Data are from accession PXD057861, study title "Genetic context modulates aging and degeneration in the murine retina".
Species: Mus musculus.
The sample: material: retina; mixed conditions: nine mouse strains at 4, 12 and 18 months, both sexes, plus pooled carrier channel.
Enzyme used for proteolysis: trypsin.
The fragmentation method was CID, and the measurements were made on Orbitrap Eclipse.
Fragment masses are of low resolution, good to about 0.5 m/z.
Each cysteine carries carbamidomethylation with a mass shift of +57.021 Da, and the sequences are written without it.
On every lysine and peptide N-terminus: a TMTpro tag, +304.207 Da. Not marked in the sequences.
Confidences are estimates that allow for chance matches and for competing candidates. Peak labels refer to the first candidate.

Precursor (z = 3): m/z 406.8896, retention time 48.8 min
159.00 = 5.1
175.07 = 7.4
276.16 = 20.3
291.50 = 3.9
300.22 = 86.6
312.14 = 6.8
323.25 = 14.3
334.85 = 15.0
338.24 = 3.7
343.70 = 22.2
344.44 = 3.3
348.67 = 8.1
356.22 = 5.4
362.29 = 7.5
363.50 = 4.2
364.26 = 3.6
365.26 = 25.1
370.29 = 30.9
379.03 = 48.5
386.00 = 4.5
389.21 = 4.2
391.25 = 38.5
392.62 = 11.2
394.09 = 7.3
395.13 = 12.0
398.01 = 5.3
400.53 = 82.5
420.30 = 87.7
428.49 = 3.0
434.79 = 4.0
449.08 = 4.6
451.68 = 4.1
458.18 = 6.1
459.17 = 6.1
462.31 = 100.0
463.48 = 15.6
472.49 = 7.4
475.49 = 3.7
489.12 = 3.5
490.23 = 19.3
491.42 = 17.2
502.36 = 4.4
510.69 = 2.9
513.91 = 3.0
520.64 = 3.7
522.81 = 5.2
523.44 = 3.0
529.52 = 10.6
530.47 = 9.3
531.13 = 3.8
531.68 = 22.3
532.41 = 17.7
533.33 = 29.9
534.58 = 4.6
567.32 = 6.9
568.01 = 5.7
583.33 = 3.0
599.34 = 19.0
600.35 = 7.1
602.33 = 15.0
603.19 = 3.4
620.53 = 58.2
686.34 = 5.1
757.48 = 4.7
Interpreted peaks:
m/z 175.07: y1 +R
m/z 276.16: y2 +T
m/z 462.31: y3 +W
m/z 599.34: y4 +H
m/z 300.22: y4^2+
m/z 686.34: y5 +S
m/z 343.70: y5^2+
m/z 400.53: y6^2+ +L
m/z 420.30: b1 +D
m/z 533.33: b2 +L
m/z 620.53: b3 +S
m/z 757.48: b4 +H
m/z 379.03: b4^2+
m/z 522.81: b6^2+ +WT
m/z 334.85: y5-H2O^2+
m/z 391.25: y6-H2O^2+
m/z 602.33: b3-H2O
m/z 370.29: b4-H2O^2+
m/z 463.48: y3 isotope
m/z 600.35: y4 isotope
m/z 603.19: b3-H2O isotope
Likeliest peptide: DLSHWTR (prob. 99%)
Modified residues: only the fixed ones; Calculated monoisotopic mass: 1217.6478 Da; Mass error: -0.6 ppm; Matched intensity: 69%; Protein: Beta-1-syntrophin (Sntb1, Q99L88); Species: Mus musculus; Observed mass: 1217.647 Da